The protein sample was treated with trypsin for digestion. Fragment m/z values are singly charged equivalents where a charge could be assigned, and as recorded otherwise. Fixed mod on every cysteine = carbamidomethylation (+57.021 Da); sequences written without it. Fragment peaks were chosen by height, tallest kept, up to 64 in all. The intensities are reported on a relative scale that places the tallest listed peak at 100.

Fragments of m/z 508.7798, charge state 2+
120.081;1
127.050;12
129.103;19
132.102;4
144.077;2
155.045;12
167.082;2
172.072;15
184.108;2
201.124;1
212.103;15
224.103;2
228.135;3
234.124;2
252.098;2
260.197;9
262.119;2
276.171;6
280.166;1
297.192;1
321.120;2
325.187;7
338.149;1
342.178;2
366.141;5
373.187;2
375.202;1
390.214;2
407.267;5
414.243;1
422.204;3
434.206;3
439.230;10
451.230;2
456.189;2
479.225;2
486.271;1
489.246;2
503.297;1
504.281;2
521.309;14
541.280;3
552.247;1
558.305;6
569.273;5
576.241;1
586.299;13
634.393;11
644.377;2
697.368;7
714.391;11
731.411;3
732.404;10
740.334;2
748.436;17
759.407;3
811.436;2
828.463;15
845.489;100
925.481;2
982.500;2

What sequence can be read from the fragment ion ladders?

Precursor record: m/z 508.7798 | charge 2+ | neutral mass 1015.545 Da.

y-ion ladder, read starting at the C-terminus, from H2O plus a proton (19.018):
y1 132.102: +113.084 = L/I
y2 260.197: +128.095 = K
y3 407.267: +147.070 = F
y4 521.309: +114.042 = N
y5 634.393: +113.084 = L/I
y6 748.436: +114.043 = N
y7 845.489: +97.053 = P
The last y ion falls 171.06 short of MH+, which corresponds to maybe G + N; order not shown

Partial sequence: <gap 171.06>PNLNFKL. Mass does not tell L from I, so L stands for either.

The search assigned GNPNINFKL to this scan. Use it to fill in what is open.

171.06 = GN (calculated 171.064)
Its calculated mass is 1015.545 Da, and the precursor gives 1015.545.

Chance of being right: 99%
Peaks accounted for:
mz,ion
120.081,immonium F
132.102,y1
144.077,a2
155.045,b2-NH3
172.072,b2
184.108,int NP-CO
212.103,int NP
228.135,int NI
234.124,int NF-CO
252.098,b3-NH3
260.197,y2
262.119,int NF
276.171,int FK
325.187,int PNI
342.178,int NIN
366.141,b4-NH3
375.202,int INF
390.214,int NFK
407.267,y3
439.230,int NPNI
479.225,b5-NH3
489.246,int NINF
503.297,y4-H2O
504.281,y4-NH3
521.309,y4
586.299,int PNINF
634.393,y5
714.391,int PNINFK
731.411,y6-NH3
740.334,b7-NH3
748.436,y6
828.463,y7-NH3
845.489,y7